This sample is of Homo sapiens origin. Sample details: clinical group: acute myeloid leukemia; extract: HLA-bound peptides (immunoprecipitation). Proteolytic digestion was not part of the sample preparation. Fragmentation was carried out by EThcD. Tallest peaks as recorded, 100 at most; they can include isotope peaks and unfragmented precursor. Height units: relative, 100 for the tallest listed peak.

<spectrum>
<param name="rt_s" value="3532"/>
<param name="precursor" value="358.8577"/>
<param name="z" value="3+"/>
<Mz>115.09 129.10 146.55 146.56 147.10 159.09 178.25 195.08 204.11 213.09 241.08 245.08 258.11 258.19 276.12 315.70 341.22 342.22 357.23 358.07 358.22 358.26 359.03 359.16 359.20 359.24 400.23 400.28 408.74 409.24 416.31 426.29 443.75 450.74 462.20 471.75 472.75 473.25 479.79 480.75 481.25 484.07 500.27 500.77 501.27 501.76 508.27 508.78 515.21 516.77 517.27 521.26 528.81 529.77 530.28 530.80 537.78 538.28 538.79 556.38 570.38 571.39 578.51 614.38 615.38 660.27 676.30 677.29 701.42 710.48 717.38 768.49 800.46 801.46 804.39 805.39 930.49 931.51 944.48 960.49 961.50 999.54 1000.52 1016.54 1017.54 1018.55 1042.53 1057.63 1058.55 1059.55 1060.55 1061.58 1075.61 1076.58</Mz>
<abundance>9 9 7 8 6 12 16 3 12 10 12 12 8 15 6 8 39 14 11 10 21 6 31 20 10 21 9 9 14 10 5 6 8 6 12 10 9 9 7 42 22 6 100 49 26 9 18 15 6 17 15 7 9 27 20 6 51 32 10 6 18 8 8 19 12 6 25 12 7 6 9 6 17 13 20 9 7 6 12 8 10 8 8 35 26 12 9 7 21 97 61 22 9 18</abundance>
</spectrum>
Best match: EEWDVKRL
Confidence: 0.99
Competing matches: -
Modified residues: none | Elemental formula: C48H75N13O15 | Calculated monoisotopic mass: 1073.5506 Da | Error: +0.7 ppm | Explained intensity: 26% | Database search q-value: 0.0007 | From protein: Non-structural maintenance of chromosomes element 1 homolog (NSMCE1, Q8WV22) | Neutral mass: 1073.551 Da
Fragment assignments:
159.09 → imm(W)
241.08 → b2-H2O
258.19 → y4 2+
276.12 → c2
315.70 → y5 2+
400.23 → y6-NH3 2+
400.28 → z3
408.74 → y6 2+
409.24 → y6 2+ isotope
416.31 → y3
462.20 → c3
480.75 → c7 2+
481.25 → c7 2+ isotope
537.78 → precursor 2+
538.28 → precursor 2+ isotope
614.38 → z5
615.38 → z5+H
676.30 → c5
800.46 → z6
801.46 → z6+H
804.39 → c6
805.39 → c6 isotope
960.49 → c7
961.50 → c7 isotope